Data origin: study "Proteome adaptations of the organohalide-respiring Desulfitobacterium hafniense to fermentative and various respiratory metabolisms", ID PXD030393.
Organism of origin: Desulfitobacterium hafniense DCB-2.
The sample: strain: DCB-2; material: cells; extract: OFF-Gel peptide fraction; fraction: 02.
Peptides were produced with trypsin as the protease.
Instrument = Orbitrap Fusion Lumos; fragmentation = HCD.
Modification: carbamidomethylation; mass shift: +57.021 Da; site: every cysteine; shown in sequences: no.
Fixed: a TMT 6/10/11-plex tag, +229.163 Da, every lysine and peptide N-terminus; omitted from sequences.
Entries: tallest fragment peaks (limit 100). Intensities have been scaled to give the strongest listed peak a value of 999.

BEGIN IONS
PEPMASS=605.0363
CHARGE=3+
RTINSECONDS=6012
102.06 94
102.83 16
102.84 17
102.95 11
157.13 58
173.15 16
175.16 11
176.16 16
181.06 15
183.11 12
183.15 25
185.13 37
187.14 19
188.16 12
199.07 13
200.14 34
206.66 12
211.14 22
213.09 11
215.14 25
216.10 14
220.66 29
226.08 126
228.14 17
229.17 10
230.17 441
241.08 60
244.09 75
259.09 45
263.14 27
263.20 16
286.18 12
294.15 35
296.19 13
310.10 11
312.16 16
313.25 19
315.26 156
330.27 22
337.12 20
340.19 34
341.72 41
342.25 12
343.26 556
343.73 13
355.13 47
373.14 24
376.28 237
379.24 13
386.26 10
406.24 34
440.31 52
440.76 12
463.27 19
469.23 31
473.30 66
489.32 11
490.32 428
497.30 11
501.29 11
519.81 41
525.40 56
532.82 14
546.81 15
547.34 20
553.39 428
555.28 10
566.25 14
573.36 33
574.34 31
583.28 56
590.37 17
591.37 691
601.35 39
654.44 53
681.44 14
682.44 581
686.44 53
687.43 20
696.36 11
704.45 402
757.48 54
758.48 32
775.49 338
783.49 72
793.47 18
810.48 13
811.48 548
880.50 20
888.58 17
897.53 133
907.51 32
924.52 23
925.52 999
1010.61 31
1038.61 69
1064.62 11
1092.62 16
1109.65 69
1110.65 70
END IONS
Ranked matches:
1) LPLEENIALTNK	99%
Modified residues: only the fixed ones; Formula: C76[13C]8H143N17[15N]2O24; Calculated mass: 1812.0762 Da; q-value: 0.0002; From protein: Fructose-1,6-bisphosphate aldolase, class II (Dhaf_4839, B8FZ82); Residues: 108-119; Species: Desulfitobacterium hafniense
Labelled peaks: 925.52: b6; 591.37: y3; 682.44: b4; 343.26: b1; 811.48: b5; 230.17: tag ion; 553.39: b3; 490.32: y2; 704.45: y4; 775.49: y5; 376.28: y1; 315.26: a1; 897.53: a6; 226.08: internal EN-H2O; 102.06: E immonium; 244.09: internal EN; 783.49: a5; 1110.65: b8+i; 1109.65: b8; 1038.61: b7; 473.30: y2-NH3; 241.08: internal EE-H2O; 157.13: internal IA-CO; 583.28: internal PLEEN; 525.40: a3; 757.48: y5-H2O; 686.44: y4-H2O; 654.44: a4; 440.31: b2; 355.13: internal EEN-H2O; 259.09: internal EE; 185.13: internal IA; 200.14: internal NI-CO; 340.19: internal PLE; 573.36: y3-H2O; 907.51: b6-H2O; 574.34: y3-NH3; 1010.61: a7; 469.23: internal PLEE; 215.14: internal LT; 183.15: internal PL-CO; 373.14: internal EEN; 211.14: internal PL; 687.43: y4-NH3; 187.14: internal LT-CO; 793.47: b5-H2O; 888.58: y6; 228.14: internal NI; 1092.62: b8-NH3; 216.10: internal TN; 379.24: y5-H2O(2+); 296.19: y3(2+); 343.73: y4-H2O(2+); 286.18: internal ALT; 696.36: internal PLEENI